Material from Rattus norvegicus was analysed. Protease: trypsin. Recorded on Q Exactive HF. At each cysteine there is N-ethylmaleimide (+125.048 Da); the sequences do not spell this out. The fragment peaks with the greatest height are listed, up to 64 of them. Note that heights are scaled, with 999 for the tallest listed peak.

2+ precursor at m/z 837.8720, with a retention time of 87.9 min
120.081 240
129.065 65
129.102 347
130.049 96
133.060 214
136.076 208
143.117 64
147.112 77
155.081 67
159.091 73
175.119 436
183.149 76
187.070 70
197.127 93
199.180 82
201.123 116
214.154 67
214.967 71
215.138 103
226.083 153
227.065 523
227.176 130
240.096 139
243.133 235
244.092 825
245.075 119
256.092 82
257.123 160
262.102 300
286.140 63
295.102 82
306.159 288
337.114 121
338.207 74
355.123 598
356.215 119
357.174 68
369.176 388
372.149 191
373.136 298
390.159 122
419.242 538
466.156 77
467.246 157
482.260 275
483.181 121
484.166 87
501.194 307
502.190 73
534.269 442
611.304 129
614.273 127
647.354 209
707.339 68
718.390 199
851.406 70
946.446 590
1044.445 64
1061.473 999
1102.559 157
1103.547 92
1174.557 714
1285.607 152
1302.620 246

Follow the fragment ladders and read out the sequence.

In neutral form, the 2+ precursor at m/z 837.8720 has a mass of 1673.729 Da.

From a start of water plus a proton (19.018), the y ions read from the C-terminal end:
y1 175.119: +156.101 = R
y2 306.159: +131.040 = M
y3 419.242: +113.083 = L/I
y4 534.269: +115.027 = D
y5 647.354: +113.085 = L/I
y6 718.390: +71.036 = A
y7 946.446: +228.056 = C(+125.05)
y8 1061.473: +115.027 = D
y9 1174.557: +113.084 = L/I
y10 1302.620: +128.063 = Q
Gap from the last y ion to MH+: 372.12 = a gap (residues unknown)

b series, read from the N-terminus, starting from a proton (1.007):
b1 130.049: +129.042 = perhaps E
b2 245.075: +115.026 = D
b3 373.136: +128.061 = Q
b4 501.194: +128.058 = Q
b5 614.273: +113.079 = L/I

That gives <129.042>DQQLDCALDLMR; these steps do not settle the rest. Leu and Ile weigh the same, so both are written L.

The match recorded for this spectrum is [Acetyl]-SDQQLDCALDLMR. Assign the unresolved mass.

[Acetyl]-S weighs 129.043, for the gap of 129.042.
The whole peptide comes to 1673.739 Da, against 1673.729 measured.

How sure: good
Annotated peaks:
| m/z | ion |
|---|---|
| 175.119 | y1 |
| 306.159 | y2 |
| 419.242 | y3 |
| 534.269 | y4 |
| 647.354 | y5 |
| 718.390 | y6 |
| 946.446 | y7 |
| 1061.473 | y8 |
| 1174.557 | y9 |
| 1302.620 | y10 |
| 130.049 | b1 |
| 245.075 | b2 |
| 373.136 | b3 |
| 501.194 | b4 |
| 614.273 | b5 |
| 1044.445 | y8-NH3 |
| 227.065 | b2-H2O |
| 355.123 | b3-H2O |
| 483.181 | b4-H2O |
| 484.166 | b4-NH3 |
| 244.092 | DQ internal |
| 257.123 | QQ internal |
| 357.174 | QLD internal |
| 372.149 | DQQ internal |